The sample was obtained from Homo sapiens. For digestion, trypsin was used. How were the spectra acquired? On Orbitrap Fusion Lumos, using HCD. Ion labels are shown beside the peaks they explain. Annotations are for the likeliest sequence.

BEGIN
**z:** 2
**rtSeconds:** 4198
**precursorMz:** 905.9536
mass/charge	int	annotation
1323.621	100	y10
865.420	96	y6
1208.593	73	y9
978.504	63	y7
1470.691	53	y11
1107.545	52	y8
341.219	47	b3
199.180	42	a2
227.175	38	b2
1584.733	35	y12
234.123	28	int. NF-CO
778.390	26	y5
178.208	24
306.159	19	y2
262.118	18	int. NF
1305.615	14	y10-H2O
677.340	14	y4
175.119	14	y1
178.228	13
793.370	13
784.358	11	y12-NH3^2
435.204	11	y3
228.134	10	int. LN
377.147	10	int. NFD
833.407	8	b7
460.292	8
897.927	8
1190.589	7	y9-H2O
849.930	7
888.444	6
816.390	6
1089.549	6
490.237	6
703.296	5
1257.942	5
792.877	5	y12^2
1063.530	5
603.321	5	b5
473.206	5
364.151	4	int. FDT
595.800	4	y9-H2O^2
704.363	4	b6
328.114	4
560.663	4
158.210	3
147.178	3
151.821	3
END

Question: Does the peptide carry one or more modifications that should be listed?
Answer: Yes. Mods: a diglycine remnant of ubiquitin on K11.

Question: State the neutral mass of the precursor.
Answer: Subtract 1.00728 from the m/z and multiply the result by 2: 1809.893 Da.

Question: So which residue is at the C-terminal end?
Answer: Arginine [R].

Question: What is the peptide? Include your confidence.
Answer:
* LLNFDTELSTK[+114.0429]EMR [99%]

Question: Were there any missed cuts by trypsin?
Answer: None.

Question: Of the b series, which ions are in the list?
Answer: b2, b3, b5, b6 and b7.

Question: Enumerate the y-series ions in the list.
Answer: y1, y2, y3, y4, y5, y6, y7, y8, y9, y10, y11 and y12.

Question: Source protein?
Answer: E3 ubiquitin-protein ligase RNF213 (RNF213, Q63HN8), residues 4661 to 4674.